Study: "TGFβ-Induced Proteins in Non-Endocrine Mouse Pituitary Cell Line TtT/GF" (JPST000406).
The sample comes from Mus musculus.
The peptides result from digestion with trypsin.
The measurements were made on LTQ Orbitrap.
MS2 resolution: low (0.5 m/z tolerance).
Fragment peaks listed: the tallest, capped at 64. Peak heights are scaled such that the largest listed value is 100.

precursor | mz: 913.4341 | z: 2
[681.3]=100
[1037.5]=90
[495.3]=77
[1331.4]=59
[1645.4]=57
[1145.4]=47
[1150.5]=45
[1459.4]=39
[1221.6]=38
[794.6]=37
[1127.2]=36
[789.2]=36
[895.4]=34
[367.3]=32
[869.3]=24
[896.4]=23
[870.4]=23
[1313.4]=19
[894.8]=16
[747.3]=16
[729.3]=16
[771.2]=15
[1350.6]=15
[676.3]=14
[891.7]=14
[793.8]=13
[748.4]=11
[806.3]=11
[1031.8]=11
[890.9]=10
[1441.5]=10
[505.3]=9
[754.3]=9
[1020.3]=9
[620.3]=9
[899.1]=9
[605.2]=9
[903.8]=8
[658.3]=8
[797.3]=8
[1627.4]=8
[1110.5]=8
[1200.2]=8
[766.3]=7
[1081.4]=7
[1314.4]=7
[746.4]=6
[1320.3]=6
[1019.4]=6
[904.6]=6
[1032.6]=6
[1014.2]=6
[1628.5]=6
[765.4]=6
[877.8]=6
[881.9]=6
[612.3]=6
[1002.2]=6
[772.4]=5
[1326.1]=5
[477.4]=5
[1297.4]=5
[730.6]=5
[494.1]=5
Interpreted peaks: y2 +WR(+6) 367.3, y3 +Q 495.3, y4 +W 681.3, y5 +L 794.6, y7 +QD 1037.5, y8 +I 1150.5, y9 +A 1221.6, y10 +E 1350.6, y12^2 +DQ 797.3, b5 605.2, b6 +A 676.3, b7 +I 789.2, b10 +QDL 1145.4, b11 +W 1331.4, b12 +Q 1459.4, y3-H2O 477.4, y7-H2O 1019.4, y7-NH3 1020.3, b6-H2O 658.3, b7-H2O 771.2, b9-H2O 1014.2, b11-H2O 1313.4, b12-H2O 1441.5
Likeliest peptide: MTDQEAIQDLWQWR(+6)
Estimated probability: 0.99
Alternative assignments: none close
Modified residues: a heavy SILAC label on R14 | Monoisotopic mass: 1824.8560 Da | Precursor error: -1.3 ppm | Matched intensity: 60% | Cleavages seen: 9 of 13 | From protein: Nucleophosmin (Npm1, Q61937) | Position in protein: 276-289 | Measured neutral mass: 1824.854 Da | Order not fixed by the main ion series: M1-T2, D3-Q4, Q8-D9, W13-R14